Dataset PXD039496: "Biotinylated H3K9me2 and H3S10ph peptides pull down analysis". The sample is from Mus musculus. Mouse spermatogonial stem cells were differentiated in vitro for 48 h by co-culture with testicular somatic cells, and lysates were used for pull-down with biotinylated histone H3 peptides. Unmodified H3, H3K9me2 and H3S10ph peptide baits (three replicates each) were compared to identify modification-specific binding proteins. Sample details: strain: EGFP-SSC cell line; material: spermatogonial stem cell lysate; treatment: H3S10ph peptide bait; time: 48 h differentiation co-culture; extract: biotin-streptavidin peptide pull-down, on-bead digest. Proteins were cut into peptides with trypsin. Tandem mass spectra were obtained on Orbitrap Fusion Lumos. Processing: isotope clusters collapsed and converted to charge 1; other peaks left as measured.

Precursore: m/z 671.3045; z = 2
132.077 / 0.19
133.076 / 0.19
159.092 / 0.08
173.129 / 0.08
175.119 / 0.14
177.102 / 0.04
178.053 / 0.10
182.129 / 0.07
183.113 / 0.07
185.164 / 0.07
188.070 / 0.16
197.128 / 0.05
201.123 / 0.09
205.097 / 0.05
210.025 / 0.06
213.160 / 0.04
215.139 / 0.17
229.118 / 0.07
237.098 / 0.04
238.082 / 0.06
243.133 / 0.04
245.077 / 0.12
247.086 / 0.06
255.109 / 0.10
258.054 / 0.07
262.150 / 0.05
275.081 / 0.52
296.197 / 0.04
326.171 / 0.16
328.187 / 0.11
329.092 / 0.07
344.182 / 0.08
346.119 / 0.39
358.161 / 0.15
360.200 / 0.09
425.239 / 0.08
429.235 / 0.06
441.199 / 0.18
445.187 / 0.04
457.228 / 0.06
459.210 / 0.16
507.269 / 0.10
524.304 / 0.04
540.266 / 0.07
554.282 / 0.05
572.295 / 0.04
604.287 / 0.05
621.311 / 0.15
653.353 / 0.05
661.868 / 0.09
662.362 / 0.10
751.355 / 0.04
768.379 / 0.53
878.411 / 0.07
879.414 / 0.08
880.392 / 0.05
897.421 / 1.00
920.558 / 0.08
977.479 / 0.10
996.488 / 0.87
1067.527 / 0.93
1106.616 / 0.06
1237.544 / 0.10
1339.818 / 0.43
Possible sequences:
  NC(cam)AVEFNFGQR, probability 99%
PTMs: carbamidomethylation on C2; Chemical formula: C57H84N18O18S; Calculated mass: 1340.5932 Da; Precursor error: +1.0 ppm; Explained intensity: 57%; Bond coverage: 8 of 10; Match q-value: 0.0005; From protein: Heterogeneous nuclear ribonucleoprotein U-like protein 1 (Hnrnpul1, Q8VDM6); Location: 377-387; Organism: Mus musculus; Neutral mass: 1340.594 Da; Order not shown by the fragments: N1-C2, G9-Q10
Assigned peaks:
ion	m/z
y7	897.421
y9	1067.527
y8	996.488
y6	768.379
b2	275.081
b3	346.119
y5	621.311
y1	175.119
y4	507.269
y3	360.200
VE-CO internal	201.123
y7-H2O	879.414
b3-NH3	329.092
b2-NH3	258.054
VE internal	229.118
a2	247.086
FG internal	205.097
y5-NH3	604.287
y7-NH3	880.392
FG-CO internal	177.102
y6-NH3	751.355
b4	445.187